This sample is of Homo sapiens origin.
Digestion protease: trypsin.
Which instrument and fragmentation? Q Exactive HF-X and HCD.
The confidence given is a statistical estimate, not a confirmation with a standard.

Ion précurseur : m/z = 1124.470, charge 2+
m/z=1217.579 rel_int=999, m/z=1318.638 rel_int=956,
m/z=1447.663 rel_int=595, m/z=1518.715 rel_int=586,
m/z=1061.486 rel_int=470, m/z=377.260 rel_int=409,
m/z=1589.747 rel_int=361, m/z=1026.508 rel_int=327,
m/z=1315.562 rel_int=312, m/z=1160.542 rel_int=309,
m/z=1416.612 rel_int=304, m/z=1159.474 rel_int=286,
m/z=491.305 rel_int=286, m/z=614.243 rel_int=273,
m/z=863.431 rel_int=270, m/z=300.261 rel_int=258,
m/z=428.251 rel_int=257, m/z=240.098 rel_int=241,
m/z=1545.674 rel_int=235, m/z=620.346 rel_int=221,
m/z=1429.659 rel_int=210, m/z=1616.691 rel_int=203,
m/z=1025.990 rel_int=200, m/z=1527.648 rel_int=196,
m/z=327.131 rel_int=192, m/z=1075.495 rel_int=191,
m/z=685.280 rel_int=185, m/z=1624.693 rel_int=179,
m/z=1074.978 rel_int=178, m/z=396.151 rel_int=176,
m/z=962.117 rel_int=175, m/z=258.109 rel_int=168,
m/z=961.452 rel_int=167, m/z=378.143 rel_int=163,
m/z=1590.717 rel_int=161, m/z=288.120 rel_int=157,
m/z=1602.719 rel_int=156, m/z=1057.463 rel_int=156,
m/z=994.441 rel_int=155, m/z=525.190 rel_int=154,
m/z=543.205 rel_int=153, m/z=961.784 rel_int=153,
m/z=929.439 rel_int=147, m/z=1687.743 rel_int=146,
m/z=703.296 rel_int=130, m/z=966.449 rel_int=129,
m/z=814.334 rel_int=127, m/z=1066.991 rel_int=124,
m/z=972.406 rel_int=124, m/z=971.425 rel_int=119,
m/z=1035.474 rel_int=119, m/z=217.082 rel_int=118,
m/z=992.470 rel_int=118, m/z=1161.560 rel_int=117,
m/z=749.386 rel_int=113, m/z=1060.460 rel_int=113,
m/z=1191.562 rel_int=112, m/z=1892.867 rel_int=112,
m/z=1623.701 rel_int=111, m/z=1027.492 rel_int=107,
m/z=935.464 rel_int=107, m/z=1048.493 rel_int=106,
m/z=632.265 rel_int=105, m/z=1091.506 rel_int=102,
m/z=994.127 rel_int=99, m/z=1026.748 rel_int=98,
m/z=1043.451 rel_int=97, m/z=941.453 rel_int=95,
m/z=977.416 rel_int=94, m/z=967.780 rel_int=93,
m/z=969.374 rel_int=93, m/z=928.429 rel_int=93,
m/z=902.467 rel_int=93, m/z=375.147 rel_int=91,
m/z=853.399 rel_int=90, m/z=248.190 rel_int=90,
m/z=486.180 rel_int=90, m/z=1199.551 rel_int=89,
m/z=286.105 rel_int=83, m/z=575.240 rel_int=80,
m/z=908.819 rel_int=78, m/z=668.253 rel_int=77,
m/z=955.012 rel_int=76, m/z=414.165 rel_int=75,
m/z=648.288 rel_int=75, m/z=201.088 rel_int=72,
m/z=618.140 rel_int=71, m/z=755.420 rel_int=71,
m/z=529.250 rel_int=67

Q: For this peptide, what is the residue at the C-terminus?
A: R, that is, arginine.

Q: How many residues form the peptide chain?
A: Peptide length = 20 residues.

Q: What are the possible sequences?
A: EQSSEAAETGVS[Phospho]ENEENPVR[Label:13C(6)]
Reliability: firm

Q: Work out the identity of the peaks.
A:
201.088: EA internal
217.082: SE internal
240.098: b2-H2O
258.109: b2
288.120: SEA internal
327.131: b3-H2O
377.260: y3
414.165: b4-H2O
491.305: y4
543.205: b5-H2O
614.243: b6-H2O
620.346: y5
685.280: b7-H2O
703.296: b7
749.386: y6
863.431: y7
992.470: y8
1061.486: y9-H3PO4
1075.495: precursor-H3PO4^2
1159.474: y9
1217.579: y11-H3PO4
1315.562: y11
1318.638: y12-H3PO4
1416.612: y12
1447.663: y13-H3PO4
1518.715: y14-H3PO4
1527.648: y13-H2O
1589.747: y15-H3PO4
1616.691: y14
1687.743: y15
1892.867: y18-H3PO4